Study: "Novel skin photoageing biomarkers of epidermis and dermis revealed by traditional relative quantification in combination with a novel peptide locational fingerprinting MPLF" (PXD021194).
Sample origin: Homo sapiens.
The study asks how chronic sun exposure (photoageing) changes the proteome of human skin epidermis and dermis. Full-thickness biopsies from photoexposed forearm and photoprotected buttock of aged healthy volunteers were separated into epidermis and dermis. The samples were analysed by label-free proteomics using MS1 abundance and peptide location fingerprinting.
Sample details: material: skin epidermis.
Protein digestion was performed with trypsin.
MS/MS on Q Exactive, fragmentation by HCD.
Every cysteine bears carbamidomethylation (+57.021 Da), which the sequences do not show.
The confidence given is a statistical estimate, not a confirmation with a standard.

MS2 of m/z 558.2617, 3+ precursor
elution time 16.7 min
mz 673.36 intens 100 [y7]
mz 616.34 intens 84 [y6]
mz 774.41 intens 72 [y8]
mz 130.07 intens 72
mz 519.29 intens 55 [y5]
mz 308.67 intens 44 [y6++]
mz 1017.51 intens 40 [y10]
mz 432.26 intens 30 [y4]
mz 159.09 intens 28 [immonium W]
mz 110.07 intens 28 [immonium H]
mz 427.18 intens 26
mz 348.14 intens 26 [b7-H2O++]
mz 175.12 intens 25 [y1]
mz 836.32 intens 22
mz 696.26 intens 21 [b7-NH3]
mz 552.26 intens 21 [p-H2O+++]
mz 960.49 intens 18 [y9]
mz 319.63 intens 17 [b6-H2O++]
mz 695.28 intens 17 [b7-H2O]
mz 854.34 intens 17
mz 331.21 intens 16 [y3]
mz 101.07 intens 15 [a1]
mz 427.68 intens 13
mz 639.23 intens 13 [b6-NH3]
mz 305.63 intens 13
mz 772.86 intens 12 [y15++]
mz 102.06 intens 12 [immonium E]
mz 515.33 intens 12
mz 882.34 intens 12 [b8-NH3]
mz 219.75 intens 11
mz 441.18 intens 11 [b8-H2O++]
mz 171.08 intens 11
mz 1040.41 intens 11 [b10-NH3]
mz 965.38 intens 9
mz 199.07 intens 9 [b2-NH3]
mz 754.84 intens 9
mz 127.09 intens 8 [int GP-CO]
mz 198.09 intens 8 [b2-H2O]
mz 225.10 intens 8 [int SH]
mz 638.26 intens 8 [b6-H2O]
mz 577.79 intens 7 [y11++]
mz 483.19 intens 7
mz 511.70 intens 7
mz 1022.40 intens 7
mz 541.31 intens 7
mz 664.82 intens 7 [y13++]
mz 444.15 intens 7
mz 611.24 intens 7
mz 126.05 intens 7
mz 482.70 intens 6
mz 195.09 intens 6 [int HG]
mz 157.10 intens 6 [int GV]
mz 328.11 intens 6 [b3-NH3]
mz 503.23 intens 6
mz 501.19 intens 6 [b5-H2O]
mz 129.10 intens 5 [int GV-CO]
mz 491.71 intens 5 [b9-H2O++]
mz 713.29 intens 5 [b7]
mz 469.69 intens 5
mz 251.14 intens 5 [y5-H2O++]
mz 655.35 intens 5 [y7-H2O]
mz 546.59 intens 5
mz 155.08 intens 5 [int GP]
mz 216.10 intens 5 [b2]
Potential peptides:
- QSESSHGWTGPSTGVR, probability 0.99
PTMs: none
Molecular formula: C69H105N23O26
Cleavages seen: 13 of 15
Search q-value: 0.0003
Species: Homo sapiens
Measured neutral mass: 1671.763 Da